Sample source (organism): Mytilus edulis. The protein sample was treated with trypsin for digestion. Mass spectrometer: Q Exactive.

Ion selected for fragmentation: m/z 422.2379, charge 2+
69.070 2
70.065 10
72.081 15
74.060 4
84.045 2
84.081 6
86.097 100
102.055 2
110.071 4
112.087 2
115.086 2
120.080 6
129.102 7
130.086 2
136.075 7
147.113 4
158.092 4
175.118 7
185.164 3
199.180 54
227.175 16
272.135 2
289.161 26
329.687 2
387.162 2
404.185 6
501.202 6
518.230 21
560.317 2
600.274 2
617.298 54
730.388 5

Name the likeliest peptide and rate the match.
LIVNDGGR - 0.99

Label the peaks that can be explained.
86.097	immonium L/I
617.298	y6
199.180	a2
289.161	y3
518.230	y5
227.175	b2
72.081	immonium V
175.118	y1
404.185	y4
501.202	y5-NH3
730.388	y7
158.092	y1-NH3
600.274	y6-NH3
387.162	y4-NH3
112.087	immonium R-NH3
272.135	y3-NH3